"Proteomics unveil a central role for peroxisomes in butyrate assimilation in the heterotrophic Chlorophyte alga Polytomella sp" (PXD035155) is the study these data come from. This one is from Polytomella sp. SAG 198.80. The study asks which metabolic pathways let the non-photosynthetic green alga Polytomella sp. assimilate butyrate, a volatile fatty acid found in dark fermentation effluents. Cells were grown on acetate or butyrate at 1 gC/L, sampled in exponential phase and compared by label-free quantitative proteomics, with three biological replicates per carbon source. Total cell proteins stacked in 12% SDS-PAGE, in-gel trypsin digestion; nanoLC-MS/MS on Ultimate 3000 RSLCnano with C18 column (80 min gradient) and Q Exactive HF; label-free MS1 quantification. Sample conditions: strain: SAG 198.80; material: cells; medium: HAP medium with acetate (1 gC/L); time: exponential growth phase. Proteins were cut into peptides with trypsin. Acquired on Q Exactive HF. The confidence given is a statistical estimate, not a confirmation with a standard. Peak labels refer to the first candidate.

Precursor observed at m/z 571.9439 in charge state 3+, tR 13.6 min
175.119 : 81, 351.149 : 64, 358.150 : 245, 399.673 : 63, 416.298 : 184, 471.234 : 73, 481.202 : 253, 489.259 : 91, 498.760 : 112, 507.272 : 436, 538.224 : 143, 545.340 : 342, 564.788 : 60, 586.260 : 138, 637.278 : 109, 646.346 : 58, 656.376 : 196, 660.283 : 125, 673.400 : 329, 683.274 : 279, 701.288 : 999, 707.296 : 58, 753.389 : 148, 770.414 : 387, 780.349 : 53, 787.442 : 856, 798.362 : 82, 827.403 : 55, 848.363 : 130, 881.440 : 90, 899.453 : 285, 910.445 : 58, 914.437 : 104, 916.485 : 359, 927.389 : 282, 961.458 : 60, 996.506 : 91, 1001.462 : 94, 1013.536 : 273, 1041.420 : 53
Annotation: {"175.12": "y(1)", "416.30": "y(3)", "545.34": "y(4)", "673.40": "y(5)", "787.44": "y(6)", "916.49": "y(7)", "1013.54": "y(8)", "507.27": "y(8)++", "564.79": "y(9)++", "358.15": "b(3)", "471.23": "b(4)", "586.26": "b(5)", "701.29": "b(6)", "351.15": "b(6)++", "399.67": "b(7)++", "927.39": "b(8)", "1041.42": "b(9)", "656.38": "y(5)-NH3", "770.41": "y(6)-NH3", "899.45": "y(7)-NH3", "996.51": "y(8)-NH3", "498.76": "y(8)-NH3++", "683.27": "b(6)-H2O", "481.20": "int. HLDD"}
Candidates:
* YGHLDDPENQELKR (0.99)
Chemical formula: C73H112N22O26 | Theoretical neutral mass: 1712.8118 Da | Share of listed intensity explained: 82% | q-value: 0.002 | Cleavage: one end was not made by the enzyme